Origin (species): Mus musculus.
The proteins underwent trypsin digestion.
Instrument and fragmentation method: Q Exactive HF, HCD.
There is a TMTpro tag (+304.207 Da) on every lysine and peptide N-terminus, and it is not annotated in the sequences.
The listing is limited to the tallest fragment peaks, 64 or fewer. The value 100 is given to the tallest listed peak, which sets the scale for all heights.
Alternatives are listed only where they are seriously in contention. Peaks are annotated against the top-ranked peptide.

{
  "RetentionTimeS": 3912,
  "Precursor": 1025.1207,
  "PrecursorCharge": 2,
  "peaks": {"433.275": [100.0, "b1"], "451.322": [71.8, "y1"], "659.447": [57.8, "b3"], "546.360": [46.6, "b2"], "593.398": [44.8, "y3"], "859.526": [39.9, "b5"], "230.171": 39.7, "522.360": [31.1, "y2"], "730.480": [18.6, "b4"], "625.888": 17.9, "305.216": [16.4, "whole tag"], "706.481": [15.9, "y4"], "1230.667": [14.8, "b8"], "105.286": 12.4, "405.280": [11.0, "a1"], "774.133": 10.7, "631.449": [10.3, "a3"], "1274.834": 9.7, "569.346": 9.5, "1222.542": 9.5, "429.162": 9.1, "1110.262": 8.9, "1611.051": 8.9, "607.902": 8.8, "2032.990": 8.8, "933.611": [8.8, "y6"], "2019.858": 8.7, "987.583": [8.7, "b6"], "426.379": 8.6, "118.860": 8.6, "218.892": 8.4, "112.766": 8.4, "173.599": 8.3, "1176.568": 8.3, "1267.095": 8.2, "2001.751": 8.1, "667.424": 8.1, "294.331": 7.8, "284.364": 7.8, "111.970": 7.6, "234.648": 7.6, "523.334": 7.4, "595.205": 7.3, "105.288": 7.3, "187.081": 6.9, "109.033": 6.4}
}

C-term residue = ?
Lysine, i.e. K.

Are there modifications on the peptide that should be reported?
Negative.

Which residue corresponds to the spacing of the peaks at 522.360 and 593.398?
Subtraction gives 71.038, which matches the residue mass of alanine (A) (71.037).

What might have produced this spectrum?
QLLAEQENIIAAK [0.99]

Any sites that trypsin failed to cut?
None were missed.

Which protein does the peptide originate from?
Guanylate-binding protein 2 (Gbp2, Q9Z0E6), residues 539 to 551.